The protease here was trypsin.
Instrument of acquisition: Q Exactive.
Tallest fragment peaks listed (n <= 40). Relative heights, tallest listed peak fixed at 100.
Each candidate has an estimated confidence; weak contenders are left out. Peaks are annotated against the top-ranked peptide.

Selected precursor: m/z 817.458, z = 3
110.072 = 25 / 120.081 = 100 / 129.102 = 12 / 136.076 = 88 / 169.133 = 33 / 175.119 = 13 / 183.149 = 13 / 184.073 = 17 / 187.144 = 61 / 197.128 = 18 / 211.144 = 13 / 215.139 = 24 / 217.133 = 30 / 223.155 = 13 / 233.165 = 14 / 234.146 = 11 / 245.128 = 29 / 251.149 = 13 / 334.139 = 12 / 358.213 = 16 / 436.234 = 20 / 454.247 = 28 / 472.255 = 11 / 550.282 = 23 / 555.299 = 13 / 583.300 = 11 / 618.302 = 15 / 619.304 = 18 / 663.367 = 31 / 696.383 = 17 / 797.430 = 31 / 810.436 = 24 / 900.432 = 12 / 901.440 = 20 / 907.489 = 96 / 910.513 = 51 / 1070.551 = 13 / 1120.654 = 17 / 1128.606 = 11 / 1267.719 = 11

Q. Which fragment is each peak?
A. {"234.146": "y2 +SK", "550.282": "y5 +NTT", "663.367": "y6 +L", "810.436": "y7 +F", "907.489": "y8 +P", "454.247": "y8^2+", "1070.551": "y9 +Y", "215.139": "b2 +TL", "797.430": "b7", "910.513": "b8 +I", "1120.654": "b10 +PL", "1267.719": "b11 +F", "129.102": "y1-H2O", "197.128": "b2-H2O", "187.144": "a2", "183.149": "IP-CO internal", "211.144": "IP internal", "217.133": "PF-CO internal", "223.155": "HI-CO internal", "245.128": "PF internal", "251.149": "HI internal", "358.213": "PLF internal", "472.255": "PFLN internal", "110.072": "imm(H)", "120.081": "imm(F)", "136.076": "imm(Y)"}

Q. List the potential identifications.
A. TLFLNAHIPLFLYPFLNTTSK (0.99)

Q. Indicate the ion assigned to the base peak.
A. The identity of the m/z 120.081 peak is imm(F): the immonium ion of phenylalanine.

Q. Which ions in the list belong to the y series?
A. y2, y5, y6, y7, y8 and y9.